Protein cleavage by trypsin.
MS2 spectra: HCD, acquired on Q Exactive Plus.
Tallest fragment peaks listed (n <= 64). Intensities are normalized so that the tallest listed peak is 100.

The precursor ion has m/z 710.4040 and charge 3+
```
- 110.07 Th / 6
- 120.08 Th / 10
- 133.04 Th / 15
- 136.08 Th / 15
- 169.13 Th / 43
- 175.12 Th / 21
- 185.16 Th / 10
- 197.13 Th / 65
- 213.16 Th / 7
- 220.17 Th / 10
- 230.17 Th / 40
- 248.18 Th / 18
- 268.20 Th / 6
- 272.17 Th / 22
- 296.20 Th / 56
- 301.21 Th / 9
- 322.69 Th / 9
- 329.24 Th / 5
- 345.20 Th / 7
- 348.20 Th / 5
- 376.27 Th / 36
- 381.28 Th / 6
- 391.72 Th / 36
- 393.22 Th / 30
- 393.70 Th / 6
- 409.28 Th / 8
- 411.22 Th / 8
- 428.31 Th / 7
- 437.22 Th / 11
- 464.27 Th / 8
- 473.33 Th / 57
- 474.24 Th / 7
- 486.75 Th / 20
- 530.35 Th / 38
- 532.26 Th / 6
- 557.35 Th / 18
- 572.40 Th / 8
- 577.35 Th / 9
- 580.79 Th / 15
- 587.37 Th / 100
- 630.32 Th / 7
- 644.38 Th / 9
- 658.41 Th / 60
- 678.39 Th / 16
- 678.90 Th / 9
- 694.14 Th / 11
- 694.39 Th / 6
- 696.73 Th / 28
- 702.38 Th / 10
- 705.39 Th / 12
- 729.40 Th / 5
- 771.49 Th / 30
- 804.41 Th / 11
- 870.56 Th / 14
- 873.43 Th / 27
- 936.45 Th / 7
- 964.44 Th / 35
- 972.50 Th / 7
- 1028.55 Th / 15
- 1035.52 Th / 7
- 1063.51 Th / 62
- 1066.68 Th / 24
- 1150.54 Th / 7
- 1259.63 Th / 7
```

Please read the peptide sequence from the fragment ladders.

Precursor m/z 710.4040 at 3+ works out to 2128.190 Da neutral mass.

y series, C-terminal residue first, counted from water plus a proton (19.018):
y1 376.27: +357.25 = K(+229.16)
y2 473.33: +97.06 = P
y3 530.35: +57.02 = G
y4 587.37: +57.02 = G
y5 658.41: +71.04 = A
y6 771.49: +113.08 = L/I
y7 870.56: +99.07 = V
y9 1066.68: +196.12 = a gap that may be P + V (this step gives no order)
End of the y ladder to MH+: 1062.52 = an unread stretch

Start at 1.007 (a proton) and follow the b series from the N-terminus:
b1 329.24: +328.23 = V with the terminal +229.16
b2 428.31: +99.07 = V
b3 557.35: +129.04 = E
b4 644.38: +87.03 = S
b5 804.41: +160.03 = C(+57.02)
b6 964.44: +160.03 = C(+57.02)
b7 1063.51: +99.07 = V
b9 1259.63: +196.12 = a gap that may be P + V (this step gives no order)

These steps get as far as [TMT6plex]-VVESC[Carbamidomethyl]C[Carbamidomethyl]V[gap 196.12]VLAGGPK[TMT6plex], leaving the gaps open. L stands for leucine or isoleucine, which have the same mass.

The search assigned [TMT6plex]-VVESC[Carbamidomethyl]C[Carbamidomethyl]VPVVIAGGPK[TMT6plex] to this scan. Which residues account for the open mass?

196.12: PV, 196.121 by calculation
Its calculated mass is 2128.179 Da, and the precursor gives 2128.190.

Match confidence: confident, 99%
Annotated peaks:
376.27	y(1)
473.33	y(2)
530.35	y(3)
587.37	y(4)
658.41	y(5)
771.49	y(6)
870.56	y(7)
1066.68	y(9)
329.24	b(1)
428.31	b(2)
557.35	b(3)
644.38	b(4)
804.41	b(5)
964.44	b(6)
1063.51	b(7)
1259.63	b(9)
936.45	a(6)
1035.52	a(7)
169.13	internal-VP-CO
185.16	internal-VI-CO
197.13	internal-VP
213.16	internal-VI
296.20	internal-VPV
409.28	internal-PVVI
133.04	Imm-C(cam)
230.17	intact tag